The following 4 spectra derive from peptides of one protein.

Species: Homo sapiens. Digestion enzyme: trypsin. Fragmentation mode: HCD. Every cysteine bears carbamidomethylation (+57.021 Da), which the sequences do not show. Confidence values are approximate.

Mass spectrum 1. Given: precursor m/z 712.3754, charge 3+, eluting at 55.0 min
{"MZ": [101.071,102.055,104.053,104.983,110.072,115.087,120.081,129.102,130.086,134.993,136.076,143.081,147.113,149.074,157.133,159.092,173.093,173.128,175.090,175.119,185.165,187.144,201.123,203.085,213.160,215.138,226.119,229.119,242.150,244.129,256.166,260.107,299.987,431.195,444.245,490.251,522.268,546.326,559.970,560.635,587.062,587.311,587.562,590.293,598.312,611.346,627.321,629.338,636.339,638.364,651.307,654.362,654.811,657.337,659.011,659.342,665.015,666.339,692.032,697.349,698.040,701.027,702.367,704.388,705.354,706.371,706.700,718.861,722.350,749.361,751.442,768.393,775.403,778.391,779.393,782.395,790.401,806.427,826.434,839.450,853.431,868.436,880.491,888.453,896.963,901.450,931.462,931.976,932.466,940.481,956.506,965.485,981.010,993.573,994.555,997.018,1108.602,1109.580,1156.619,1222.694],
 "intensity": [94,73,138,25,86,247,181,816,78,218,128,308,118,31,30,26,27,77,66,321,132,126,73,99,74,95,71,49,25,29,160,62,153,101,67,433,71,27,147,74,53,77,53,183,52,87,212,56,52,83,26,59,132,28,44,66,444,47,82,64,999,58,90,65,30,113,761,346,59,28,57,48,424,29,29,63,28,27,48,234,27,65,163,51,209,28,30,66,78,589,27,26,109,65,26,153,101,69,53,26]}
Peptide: [+43.0058]-VLSDKLKEAETRAEFAER - 99%
Peak assignments: 175.119 [y1] | 522.268 [y4] | 651.307 [y5] | 722.350 [y6] | 490.251 [y8²⁺] | 590.293 [y10²⁺] | 654.811 [y11²⁺] | 718.861 [y12²⁺] | 775.403 [y13²⁺] | 839.450 [y14²⁺] | 896.963 [y15²⁺] | 598.312 [y15³⁺] | 940.481 [y16²⁺] | 627.321 [y16³⁺] | 997.018 [y17²⁺] | 665.015 [y17³⁺] | 143.081 [b1] | 256.166 [b2] | 1156.619 [b10] | 629.338 [b11²⁺] | 981.010 [b17²⁺] | 888.453 [y15-NH3²⁺] | 115.087 [a1] | 706.371 [precursor-H2O³⁺] | 706.700 [precursor-NH3³⁺] | 173.128 [internal LS-CO] | 201.123 [internal LS] | 244.129 [internal DK] | 444.245 [internal LSDK] | 102.055 [immonium E] | 120.081 [immonium F]

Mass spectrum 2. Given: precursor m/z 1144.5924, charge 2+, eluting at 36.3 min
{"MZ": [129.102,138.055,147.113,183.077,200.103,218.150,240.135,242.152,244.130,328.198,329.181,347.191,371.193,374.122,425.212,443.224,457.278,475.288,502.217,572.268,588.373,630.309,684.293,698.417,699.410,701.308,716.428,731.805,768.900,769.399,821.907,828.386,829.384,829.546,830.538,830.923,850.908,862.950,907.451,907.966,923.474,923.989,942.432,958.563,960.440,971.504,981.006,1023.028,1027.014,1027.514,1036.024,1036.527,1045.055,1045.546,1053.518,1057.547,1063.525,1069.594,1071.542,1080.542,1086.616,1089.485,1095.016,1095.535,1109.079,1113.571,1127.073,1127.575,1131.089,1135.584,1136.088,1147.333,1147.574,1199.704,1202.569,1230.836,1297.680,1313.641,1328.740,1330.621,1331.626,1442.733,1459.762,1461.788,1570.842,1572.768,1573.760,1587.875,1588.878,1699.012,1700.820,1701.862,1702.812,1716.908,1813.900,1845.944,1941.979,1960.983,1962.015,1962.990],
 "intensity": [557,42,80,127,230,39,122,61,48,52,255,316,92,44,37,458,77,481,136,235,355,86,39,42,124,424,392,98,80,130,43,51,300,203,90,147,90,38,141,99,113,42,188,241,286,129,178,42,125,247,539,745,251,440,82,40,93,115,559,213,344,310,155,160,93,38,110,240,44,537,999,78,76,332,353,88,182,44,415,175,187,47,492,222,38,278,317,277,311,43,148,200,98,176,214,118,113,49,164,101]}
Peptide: AQKDEEKMEIQEIQLKEAK - 99%
Peak assignments: 147.113 [y1] | 218.150 [y2] | 347.191 [y3] | 475.288 [y4] | 588.373 [y5] | 716.428 [y6] | 958.563 [y8] | 1086.616 [y9] | 1199.704 [y10] | 1328.740 [y11] | 1459.762 [y12] | 1587.875 [y13] | 1716.908 [y14] | 1845.944 [y15] | 923.474 [y15²⁺] | 1960.983 [y16] | 981.006 [y16²⁺] | 1045.055 [y17²⁺] | 1109.079 [y18²⁺] | 200.103 [b2] | 328.198 [b3] | 443.224 [b4] | 572.268 [b5] | 701.308 [b6] | 960.440 [b8] | 1089.485 [b9] | 1202.569 [b10] | 1330.621 [b11] | 1572.768 [b13] | 1700.820 [b14] | 850.908 [b14²⁺] | 1813.900 [b15] | 907.451 [b15²⁺] | 1941.979 [b16] | 971.504 [b16²⁺] | 1036.024 [b17²⁺] | 1071.542 [b18²⁺] | 129.102 [y1-H2O] | 329.181 [y3-H2O] | 457.278 [y4-H2O] | 698.417 [y6-H2O] | 699.410 [y6-NH3] | 1069.594 [y9-NH3] | 1442.733 [y12-NH3] | 1570.842 [y13-NH3] | 1036.527 [y17-NH3²⁺] | 183.077 [b2-NH3] | 425.212 [b4-H2O] | 684.293 [b6-NH3] | 942.432 [b8-H2O] | 1027.014 [b17-H2O²⁺] | 1027.514 [b17-NH3²⁺] | 1135.584 [precursor-H2O²⁺] | 1136.088 [precursor-NH3²⁺] | 242.152 [internal IQ] | 244.130 [internal KD] | 371.193 [internal EIQ] | 502.217 [internal KDEE] | 1331.626 [b11 iso1] | 1573.760 [b13 iso1] | 1588.878 [y13 iso1]

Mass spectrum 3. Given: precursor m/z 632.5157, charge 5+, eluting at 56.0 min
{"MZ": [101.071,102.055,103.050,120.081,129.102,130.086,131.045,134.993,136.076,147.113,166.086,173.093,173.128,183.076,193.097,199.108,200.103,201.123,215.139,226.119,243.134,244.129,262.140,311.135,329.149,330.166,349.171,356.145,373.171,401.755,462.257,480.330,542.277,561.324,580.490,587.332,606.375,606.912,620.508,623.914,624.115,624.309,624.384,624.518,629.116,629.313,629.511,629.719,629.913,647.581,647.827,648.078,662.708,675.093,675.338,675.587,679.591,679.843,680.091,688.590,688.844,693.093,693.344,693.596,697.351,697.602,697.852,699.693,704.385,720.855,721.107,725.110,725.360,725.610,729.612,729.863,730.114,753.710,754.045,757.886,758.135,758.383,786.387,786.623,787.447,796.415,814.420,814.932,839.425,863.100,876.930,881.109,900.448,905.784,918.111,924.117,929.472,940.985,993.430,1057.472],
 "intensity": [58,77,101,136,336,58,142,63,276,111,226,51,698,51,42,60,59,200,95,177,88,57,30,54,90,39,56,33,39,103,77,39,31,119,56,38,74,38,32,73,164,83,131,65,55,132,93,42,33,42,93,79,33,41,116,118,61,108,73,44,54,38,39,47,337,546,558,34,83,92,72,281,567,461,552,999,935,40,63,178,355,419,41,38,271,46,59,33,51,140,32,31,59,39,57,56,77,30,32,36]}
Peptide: [+43.0058]-SLEAQAEKYSQKEDRYEEEIKVLSDK - 99%
Peak assignments: 147.113 [y1] | 262.140 [y2] | 349.171 [y3] | 462.257 [y4] | 561.324 [y5] | 401.755 [y7²⁺] | 876.930 [y14²⁺] | 940.985 [y15²⁺] | 753.710 [y18³⁺] | 796.415 [y19³⁺] | 839.425 [y20³⁺] | 863.100 [y21³⁺] | 905.784 [y22³⁺] | 929.472 [y23³⁺] | 131.045 [b1] | 244.129 [b2] | 373.171 [b3] | 900.448 [b8] | 129.102 [y1-H2O] | 130.086 [y1-NH3] | 166.086 [y3-H2O²⁺] | 226.119 [b2-H2O] | 103.050 [a1] | 629.116 [precursor-NH3⁵⁺] | 101.071 [immonium Q] | 102.055 [immonium E] | 136.076 [immonium Y] | 629.313 [precursor-NH3⁵⁺ iso1] | 629.511 [precursor-NH3⁵⁺ iso2] | 754.045 [y18³⁺ iso1]

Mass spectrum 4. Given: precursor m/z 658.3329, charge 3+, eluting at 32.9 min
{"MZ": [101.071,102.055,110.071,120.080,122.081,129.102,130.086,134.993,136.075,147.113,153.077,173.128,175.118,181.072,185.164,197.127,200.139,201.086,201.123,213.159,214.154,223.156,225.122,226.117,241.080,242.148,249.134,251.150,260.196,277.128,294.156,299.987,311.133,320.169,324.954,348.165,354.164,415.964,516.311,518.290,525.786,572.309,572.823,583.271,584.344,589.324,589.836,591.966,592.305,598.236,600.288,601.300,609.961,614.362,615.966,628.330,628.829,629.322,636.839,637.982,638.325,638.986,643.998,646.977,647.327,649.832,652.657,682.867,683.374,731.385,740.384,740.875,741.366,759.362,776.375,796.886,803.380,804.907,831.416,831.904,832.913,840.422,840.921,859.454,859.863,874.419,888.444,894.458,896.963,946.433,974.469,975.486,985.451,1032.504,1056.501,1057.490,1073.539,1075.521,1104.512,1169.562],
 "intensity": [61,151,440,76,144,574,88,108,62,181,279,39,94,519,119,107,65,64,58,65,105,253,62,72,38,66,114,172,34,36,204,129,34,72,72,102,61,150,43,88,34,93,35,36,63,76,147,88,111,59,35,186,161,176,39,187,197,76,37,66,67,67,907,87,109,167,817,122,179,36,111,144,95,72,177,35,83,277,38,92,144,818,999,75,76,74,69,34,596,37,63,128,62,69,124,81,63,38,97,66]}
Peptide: [+43.0058]-HIAEDADRKYEEVARK - 98%
Peak assignments: 147.113 [y1] | 589.836 [y9²⁺] | 682.867 [y11²⁺] | 740.384 [y12²⁺] | 804.907 [y13²⁺] | 840.422 [y14²⁺] | 896.963 [y15²⁺] | 181.072 [b1] | 294.156 [b2] | 129.102 [y1-H2O] | 130.086 [y1-NH3] | 831.416 [y14-H2O²⁺] | 831.904 [y14-NH3²⁺] | 888.444 [y15-NH3²⁺] | 153.077 [a1] | 652.657 [precursor-NH3³⁺] | 102.055 [immonium E] | 110.071 [immonium H] | 136.075 [immonium Y] | 683.374 [y11²⁺ iso1] | 840.921 [y14²⁺ iso1]

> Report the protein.
Tropomyosin alpha-1 chain (TPM1, P09493).

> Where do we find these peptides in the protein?
AQKDEEKMEIQEIQLKEAK (134-152), HIAEDADRKYEEVARK (153-168), SLEAQAEKYSQKEDRYEEEIKVLSDK (206-231), VLSDKLKEAETRAEFAER (227-244).

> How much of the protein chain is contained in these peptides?
They cover 74 of 284 residues (26%).